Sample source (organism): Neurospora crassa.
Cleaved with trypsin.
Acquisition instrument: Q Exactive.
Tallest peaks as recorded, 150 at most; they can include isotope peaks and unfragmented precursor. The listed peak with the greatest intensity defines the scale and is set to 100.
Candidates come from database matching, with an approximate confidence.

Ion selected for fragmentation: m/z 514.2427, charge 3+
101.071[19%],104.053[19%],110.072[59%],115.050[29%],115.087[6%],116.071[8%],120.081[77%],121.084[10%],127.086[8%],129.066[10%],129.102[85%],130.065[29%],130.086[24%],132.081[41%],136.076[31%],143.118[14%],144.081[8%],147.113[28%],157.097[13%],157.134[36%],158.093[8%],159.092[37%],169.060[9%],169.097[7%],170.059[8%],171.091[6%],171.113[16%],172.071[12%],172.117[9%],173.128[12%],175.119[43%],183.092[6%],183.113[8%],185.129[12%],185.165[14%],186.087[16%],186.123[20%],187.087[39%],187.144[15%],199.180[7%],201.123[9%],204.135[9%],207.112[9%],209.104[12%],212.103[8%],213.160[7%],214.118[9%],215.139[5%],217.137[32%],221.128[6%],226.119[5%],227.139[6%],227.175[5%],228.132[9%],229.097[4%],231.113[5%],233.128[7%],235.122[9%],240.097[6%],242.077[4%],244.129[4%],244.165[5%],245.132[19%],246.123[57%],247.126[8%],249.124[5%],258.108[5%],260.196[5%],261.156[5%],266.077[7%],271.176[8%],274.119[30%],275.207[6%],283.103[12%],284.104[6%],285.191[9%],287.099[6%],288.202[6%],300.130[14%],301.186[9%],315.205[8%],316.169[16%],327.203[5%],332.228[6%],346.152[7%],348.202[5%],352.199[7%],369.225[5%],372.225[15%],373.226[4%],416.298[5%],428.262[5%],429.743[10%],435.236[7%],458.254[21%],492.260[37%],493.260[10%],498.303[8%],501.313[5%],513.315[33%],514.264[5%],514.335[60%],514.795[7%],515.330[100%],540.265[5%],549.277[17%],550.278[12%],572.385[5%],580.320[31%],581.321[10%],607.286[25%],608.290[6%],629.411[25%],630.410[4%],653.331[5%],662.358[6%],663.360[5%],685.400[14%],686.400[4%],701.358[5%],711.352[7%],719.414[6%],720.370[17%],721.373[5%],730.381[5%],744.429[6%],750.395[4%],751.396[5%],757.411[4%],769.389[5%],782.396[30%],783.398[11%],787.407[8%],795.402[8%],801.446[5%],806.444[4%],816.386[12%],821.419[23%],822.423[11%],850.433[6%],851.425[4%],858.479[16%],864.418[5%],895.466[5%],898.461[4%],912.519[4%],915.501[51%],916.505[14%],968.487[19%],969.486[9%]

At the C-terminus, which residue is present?
The residue is lysine (K).

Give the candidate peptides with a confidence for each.
1. SWNGQFTIDC[Carbamidomethyl]GKK (99%)

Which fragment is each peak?
immonium Q 101.071
immonium F 120.081
immonium F iso1 121.084
y1-H2O 129.102
y1-NH3 130.086
y1 147.113
immonium W 159.092
a2 246.123
a2 iso1 247.126
b2 274.119
y2 275.207
int NGQ 300.130
y3-NH3 315.205
y3 332.228
int C[Carbamidomethyl]GK 346.152
y4 492.260
y4 iso1 493.260
y9-NH3++ 540.265
y5 607.286
y5 iso1 608.290
y6 720.370
y6 iso1 721.373
y7 821.419
y7 iso1 822.423
y8 968.487
y8 iso1 969.486

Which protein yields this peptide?
Vacuolar protease A (pep-4, Q01294), residues 309 to 321.